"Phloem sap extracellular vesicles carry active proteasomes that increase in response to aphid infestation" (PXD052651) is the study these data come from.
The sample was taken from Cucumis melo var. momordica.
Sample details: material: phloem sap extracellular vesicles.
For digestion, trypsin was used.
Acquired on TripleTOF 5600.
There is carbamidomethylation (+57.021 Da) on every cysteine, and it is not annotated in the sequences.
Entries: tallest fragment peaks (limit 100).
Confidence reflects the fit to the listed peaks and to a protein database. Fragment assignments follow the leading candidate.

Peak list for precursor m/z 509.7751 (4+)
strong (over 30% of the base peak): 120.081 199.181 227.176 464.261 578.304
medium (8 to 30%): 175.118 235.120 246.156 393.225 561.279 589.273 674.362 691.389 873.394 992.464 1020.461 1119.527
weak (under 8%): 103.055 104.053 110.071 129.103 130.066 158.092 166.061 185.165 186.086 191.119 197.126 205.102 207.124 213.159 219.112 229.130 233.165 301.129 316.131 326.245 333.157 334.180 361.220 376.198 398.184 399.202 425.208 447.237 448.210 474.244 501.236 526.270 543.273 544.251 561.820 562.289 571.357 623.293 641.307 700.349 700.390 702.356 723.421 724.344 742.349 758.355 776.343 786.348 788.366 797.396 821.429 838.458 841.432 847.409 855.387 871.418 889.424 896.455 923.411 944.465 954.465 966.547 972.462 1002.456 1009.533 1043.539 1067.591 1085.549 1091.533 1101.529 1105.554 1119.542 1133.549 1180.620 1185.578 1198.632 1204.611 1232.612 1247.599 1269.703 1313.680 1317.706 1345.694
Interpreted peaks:
- y1 +R, 175.118
- y2 +A, 246.156
- y3 +F, 393.225
- y4 +A, 464.261
- y5 +N, 578.304
- y6 +I, 691.389
- y7 +F, 838.458
- y10 +DTM, 1185.578
- y11 +K, 1313.680
- b2 +LL, 227.176
- b3 +V, 326.245
- b6 +PHY, 723.421
- b8 +KD, 966.547
- b9 +T, 1067.591
- b10 +M, 1198.632
- b11 +F, 1345.694
- y1-17, 158.092
- y2-17, 229.130
- y3-17, 376.198
- y4-17, 447.237
- y5-17, 561.279
- y6-17, 674.362
- y7-17, 821.429
- y14-17^2+, 847.409
- y15-18^2+, 896.455
- b10-18, 1180.620
- a2, 199.181
- a11, 1317.706
- int(LV-28), 185.165
- int(NA), 186.086
- int(AF-28), 191.119
- int(PH-28), 207.124
- int(LV), 213.159
- int(AF), 219.112
- int(PH), 235.120
- int(HY), 301.129
- int(NAF), 333.157
- int(PHY), 398.184
- int(HYKD), 544.251
- int(PHYKD), 641.307
- int(PHYKDT), 742.349
- Imm-M, 104.053
- Imm-H, 110.071
- Imm-F, 120.081
Top hit: LLVPHYKDTMFINAFAR
Confidence in the match: 99%
Modifications: none
Monoisotopic mass: 2035.0713 Da
Precursor error: -0.0 ppm
Matched intensity: 70%
Neutral mass: 2035.071 Da
Order not fixed by the main ion series: P4-Y6